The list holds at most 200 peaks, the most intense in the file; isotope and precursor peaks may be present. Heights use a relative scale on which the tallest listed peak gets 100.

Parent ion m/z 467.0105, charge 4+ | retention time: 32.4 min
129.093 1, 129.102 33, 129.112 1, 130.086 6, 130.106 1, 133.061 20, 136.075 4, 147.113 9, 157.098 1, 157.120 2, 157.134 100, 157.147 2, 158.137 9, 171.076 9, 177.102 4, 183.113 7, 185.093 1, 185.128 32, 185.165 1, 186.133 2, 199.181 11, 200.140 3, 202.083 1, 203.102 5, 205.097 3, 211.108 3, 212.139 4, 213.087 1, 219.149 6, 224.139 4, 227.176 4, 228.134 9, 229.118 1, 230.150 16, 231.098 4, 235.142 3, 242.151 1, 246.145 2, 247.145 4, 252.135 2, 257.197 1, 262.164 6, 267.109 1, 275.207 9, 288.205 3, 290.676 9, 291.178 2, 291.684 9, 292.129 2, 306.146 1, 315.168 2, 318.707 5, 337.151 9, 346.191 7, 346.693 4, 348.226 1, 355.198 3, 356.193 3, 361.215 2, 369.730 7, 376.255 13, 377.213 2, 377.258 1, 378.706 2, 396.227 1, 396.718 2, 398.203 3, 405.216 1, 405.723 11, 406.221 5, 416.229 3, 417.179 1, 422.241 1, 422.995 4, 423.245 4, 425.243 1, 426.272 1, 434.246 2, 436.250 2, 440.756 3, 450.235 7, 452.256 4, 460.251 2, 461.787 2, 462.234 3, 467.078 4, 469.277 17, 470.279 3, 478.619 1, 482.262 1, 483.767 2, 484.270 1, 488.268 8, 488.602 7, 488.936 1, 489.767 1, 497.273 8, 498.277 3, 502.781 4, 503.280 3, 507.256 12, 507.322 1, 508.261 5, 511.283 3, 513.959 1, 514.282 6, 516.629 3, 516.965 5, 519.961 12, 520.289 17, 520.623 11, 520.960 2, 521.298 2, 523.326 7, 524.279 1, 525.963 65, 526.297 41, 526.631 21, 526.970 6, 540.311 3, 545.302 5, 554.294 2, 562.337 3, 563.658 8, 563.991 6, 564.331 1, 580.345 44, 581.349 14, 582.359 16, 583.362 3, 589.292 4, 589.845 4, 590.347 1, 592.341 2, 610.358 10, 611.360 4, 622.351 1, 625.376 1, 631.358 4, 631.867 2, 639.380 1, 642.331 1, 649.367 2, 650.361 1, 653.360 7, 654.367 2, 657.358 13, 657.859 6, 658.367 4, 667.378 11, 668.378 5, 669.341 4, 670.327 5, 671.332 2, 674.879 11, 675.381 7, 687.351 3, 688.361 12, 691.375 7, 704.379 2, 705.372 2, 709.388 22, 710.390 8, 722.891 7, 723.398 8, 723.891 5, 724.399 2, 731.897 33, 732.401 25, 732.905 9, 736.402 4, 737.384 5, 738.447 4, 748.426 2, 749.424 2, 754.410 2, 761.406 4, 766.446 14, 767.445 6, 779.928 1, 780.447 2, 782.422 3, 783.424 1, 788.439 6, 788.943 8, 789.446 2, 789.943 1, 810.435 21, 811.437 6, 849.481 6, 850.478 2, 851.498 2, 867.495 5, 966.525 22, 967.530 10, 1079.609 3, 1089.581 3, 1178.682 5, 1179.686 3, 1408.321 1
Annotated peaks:
580.345  y5
129.102  y1-H2O
709.388  y6
966.525  y9
810.435  y7
469.277  b4
581.349  y5 M+1
376.255  y3
405.723  y7²⁺
967.530  y9 M+1
147.113  y1
290.676  y5²⁺
275.207  y2
710.390  y6 M+1
346.191  y6-H2O²⁺
691.375  y6-H2O
523.326  y4
130.086  y1-NH3
811.437  y7 M+1
262.164  y4²⁺
1178.682  y11
406.221  y7²⁺ M+1
670.327  b6-NH3
589.845  y11²⁺
224.139  b2-H2O
346.693  y6-H2O²⁺ M+1
669.341  b6-H2O
452.256  b4-NH3
355.198  y6²⁺
470.279  b4 M+1
1179.686  y11 M+1
1079.609  y10
540.311  y10²⁺
562.337  y5-H2O
687.351  b6
291.178  y5²⁺ M+1
483.767  y9²⁺
396.718  y7-H2O²⁺
671.332  b6-NH3 M+1
315.168  LNS internal
257.197  y2-H2O
377.258  y3 M+1
130.106  y1-H2O M+1
590.347  y11²⁺ M+1
242.151  b2
306.146  GFT internal
484.270  y9²⁺ M+1
Call: [+57.0215]-ALLNSMVIGVTEGFTKK
Est. probability: 35%
Alternatives: ALLNSM[+57.0215]VIGVTEGFTKK, probability 10%
These differ only in where the modification sits.

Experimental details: Sample details: method: data-dependent acquisition. Protein digestion was performed with trypsin. Ion dissociation was performed by HCD.